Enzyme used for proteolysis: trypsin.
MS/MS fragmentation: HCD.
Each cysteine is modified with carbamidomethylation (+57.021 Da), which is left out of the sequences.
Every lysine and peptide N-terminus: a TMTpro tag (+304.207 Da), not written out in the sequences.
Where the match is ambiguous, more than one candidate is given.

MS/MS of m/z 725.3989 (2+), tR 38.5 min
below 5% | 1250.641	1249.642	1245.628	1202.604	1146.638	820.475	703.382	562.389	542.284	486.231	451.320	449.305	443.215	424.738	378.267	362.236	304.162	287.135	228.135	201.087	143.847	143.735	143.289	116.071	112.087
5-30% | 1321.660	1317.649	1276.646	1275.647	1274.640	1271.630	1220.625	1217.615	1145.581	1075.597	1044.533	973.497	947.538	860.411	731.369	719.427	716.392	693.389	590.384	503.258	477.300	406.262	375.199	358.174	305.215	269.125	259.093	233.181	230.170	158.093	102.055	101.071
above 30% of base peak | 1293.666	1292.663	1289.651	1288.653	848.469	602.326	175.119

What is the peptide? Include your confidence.
TAIEEVQAER
Est. probability: 0.99
Other possibilities: none

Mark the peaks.
101.07 immonium Q, 102.06 immonium E, 112.09 immonium R-NH3, 158.09 y1-NH3, 175.12 y1, 201.09 int. AE, 228.14 int. VQ, 259.09 int. EE, 287.14 y2-NH3, 304.16 y2, 305.22 cleaved tag, 358.17 y3-NH3, 375.20 y3, 378.27 a1, 406.26 b1, 443.22 int. AIEE, 449.31 a2, 477.30 b2, 486.23 y4-NH3, 503.26 y4, 562.39 a3, 590.38 b3, 602.33 y5, 716.39 precursor-H2O++, 719.43 b4, 731.37 y6, 820.48 a5, 848.47 b5, 860.41 y7, 947.54 b6, 973.50 y8, 1044.53 y9, 1075.60 b7, 1146.64 b8

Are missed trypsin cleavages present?
No site was missed.